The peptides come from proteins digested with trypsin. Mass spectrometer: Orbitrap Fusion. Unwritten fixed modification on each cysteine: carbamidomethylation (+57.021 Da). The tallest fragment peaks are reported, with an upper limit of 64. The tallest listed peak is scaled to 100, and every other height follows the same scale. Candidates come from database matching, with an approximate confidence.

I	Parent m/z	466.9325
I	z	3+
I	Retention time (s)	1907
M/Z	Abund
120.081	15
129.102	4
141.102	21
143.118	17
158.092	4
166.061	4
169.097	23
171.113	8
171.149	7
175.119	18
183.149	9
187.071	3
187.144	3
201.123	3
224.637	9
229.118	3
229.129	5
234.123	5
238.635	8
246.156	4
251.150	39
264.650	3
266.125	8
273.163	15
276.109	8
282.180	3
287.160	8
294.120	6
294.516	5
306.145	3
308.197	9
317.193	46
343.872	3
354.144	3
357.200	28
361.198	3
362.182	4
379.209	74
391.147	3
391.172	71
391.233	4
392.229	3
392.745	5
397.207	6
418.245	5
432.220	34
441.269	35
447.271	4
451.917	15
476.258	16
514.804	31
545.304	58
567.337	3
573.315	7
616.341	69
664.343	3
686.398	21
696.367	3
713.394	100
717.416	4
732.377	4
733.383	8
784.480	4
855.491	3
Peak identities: y1 +R at 175.119, y2 +A at 246.156, y3 +A at 317.193, y4 +D at 432.220, y5 +L at 545.304, y6 +A at 616.341, y7 +P at 713.394, y7 2+ at 357.200, b2 +IH at 251.150, b3 +Q at 379.209, b4 +P at 476.258, b4 2+ at 238.635, b5 +P at 573.315, b5 2+ at 287.160, b6 +L at 686.398, b7 2+ +P at 392.229, y1-NH3 at 158.092, y2-NH3 at 229.129, y7-NH3 at 696.367, b3-H2O at 361.198, b3-NH3 at 362.182, int. PA-CO at 141.102, int. PA at 169.097, int. DA at 187.071, int. LD-CO at 201.123, int. LD at 229.118, int. HQ at 266.125, int. LPA at 282.180, int. PPL at 308.197, int. PALD at 397.207
Peptide: IHQPPLPALDAAR (near certain)
Elemental formula: C63H103N19O17
Calculated mass: 1397.7779 Da
Bonds covered: 11 of 12
Precursor neutral mass: 1397.776 Da
Residues whose order the peaks leave open: I1-H2